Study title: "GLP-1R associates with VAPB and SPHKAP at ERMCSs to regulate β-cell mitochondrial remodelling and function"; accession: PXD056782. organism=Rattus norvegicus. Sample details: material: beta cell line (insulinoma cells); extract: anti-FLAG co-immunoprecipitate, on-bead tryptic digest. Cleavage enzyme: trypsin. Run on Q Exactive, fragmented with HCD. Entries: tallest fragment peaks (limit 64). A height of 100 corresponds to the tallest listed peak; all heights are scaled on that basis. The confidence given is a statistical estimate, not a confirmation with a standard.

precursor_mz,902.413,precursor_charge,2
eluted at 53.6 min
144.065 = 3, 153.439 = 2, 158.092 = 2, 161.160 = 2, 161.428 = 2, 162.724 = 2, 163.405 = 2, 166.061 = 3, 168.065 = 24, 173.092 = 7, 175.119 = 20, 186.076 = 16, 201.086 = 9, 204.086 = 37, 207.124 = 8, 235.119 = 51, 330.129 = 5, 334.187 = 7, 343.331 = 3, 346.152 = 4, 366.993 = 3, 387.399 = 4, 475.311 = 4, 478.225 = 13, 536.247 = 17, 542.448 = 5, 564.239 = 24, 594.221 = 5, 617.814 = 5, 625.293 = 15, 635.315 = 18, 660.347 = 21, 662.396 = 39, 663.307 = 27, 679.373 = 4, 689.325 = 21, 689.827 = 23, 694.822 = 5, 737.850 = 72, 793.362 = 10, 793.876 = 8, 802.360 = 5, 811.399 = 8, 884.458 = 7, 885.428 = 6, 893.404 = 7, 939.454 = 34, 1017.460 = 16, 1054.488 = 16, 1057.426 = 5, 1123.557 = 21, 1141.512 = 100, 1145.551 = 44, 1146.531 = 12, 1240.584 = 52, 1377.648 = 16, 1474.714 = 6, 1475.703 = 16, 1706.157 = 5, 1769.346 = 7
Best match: AEEPHVSDQSVFSSER
Match probability: 99%
PTMs: none
Formula: C75H114N22O30
Calculated mass: 1802.8071 Da
Backbone bonds with an ion: 11 of 15
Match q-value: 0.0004
Protein: Solute carrier family 25 member 3 (Tmpo, A0A8I6AFR4)
Labelled peaks: 1141.512 [y10] | 737.850 [y13 2+] | 1240.584 [y11] | 235.119 [internal-PH] | 939.454 [y8] | 663.307 [b6] | 564.239 [b5] | 689.827 [y12 2+ iso1] | 689.325 [y12 2+] | 175.119 [y1] | 635.315 [a6] | 536.247 [a5] | 1377.648 [y12] | 1054.488 [y9] | 625.293 [y5] | 478.225 [y4] | 793.362 [y14-H2O 2+] | 201.086 [b2] | 207.124 [internal-PH-CO] | 811.399 [y7] | 173.092 [a2] | 893.404 [parent-H2O 2+] | 334.187 [internal-PHV] | 1474.714 [y13] | 330.129 [b3] | 802.360 [y14 2+] | 158.092 [y1-NH3]